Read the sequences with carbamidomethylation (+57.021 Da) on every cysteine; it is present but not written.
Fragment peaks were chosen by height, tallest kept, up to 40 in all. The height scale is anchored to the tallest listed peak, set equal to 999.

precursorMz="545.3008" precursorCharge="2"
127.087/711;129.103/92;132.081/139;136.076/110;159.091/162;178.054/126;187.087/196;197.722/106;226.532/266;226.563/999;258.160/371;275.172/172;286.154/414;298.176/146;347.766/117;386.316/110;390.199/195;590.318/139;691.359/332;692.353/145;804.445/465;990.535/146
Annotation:
- y2, 275.172
- y3, 390.199
- y5, 590.318
- y6, 691.359
- y7, 804.445
- y8, 990.535
- b2, 286.154
- y1-H2O, 129.103
- a2, 258.160
- immonium W, 159.091
Assignment: VWLTTVDQK
Assignment confidence: 0.99
Mass error: +0.4 ppm | Protein's organism: Fervidobacterium pennivorans | Neutral mass: 1088.587 Da | Order not fixed by the main ion series: T5-V6, Q8-K9

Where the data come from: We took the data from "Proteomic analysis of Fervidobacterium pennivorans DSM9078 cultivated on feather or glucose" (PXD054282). The sample analysed here came from Fervidobacterium pennivorans DSM 9078. Experimental condition: strain: DSM 9078; genome: CP003260. Proteolysis was carried out with trypsin. What were the spectra measured on? Orbitrap Exploris 480.